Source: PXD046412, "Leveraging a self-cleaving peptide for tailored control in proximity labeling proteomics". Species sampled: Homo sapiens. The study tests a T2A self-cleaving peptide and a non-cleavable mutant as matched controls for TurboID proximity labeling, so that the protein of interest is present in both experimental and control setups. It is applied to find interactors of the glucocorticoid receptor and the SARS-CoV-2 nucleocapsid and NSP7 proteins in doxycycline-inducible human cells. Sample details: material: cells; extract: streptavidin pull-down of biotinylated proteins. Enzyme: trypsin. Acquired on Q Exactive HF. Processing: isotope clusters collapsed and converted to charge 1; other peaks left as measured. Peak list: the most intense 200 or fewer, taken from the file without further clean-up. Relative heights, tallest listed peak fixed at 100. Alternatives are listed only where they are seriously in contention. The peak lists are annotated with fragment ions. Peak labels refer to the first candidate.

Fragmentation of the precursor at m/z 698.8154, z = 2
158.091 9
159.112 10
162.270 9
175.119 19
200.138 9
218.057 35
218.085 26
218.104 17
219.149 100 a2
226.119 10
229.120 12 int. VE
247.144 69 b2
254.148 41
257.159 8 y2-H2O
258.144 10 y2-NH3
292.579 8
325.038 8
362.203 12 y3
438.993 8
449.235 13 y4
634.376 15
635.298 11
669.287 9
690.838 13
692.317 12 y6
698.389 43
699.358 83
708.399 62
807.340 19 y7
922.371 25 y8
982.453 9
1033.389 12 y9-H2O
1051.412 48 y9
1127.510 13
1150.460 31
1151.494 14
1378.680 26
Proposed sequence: VFVEDDENSSQK (prob. 0.99)
Modified residues: none | Theoretical neutral mass: 1395.6154 Da | Precursor error: +0.6 ppm | Explained intensity: 39% | Taxon: Homo sapiens | Neutral mass: 1395.616 Da